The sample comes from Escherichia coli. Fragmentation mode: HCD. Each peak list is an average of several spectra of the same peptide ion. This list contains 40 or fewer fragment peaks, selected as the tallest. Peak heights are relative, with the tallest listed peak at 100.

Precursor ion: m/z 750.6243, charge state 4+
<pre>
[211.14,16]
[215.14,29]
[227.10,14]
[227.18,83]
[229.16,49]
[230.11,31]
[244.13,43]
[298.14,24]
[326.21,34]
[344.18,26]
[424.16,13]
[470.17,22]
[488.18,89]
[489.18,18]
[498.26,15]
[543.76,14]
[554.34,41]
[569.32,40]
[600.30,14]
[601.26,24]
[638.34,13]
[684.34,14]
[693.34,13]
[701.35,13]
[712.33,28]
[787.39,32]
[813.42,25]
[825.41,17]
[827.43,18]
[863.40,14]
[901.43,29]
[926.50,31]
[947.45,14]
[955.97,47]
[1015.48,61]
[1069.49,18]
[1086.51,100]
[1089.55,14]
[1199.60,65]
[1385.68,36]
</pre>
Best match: IIVPGMSDIYPAEDLWLANNSMGSHLR
Conf.: good
Molecular formula: C133H207N35O40S2 | Calculated mass: 2998.4681 Da | Explained intensity: 67% | Cleavages seen: 11 of 26 | Organism: Escherichia coli
Annotated peaks:
m/z 227.18: b2
m/z 298.14: int PAE
m/z 488.18: int PGMSD
m/z 489.18: int PGMSD iso1
m/z 543.76: y10 2+
m/z 569.32: y5
m/z 600.30: y11 2+
m/z 601.26: int PGMSDI
m/z 684.34: y12-H2O 2+
m/z 693.34: y12 2+
m/z 712.33: int PAEDLW
m/z 787.39: y7
m/z 813.42: b8
m/z 863.40: y15-NH3 2+
m/z 901.43: y8
m/z 926.50: b9
m/z 947.45: y17-NH3 2+
m/z 955.97: y17 2+
m/z 1015.48: y9
m/z 1069.49: y10-NH3
m/z 1086.51: y10
m/z 1199.60: y11
m/z 1385.68: y12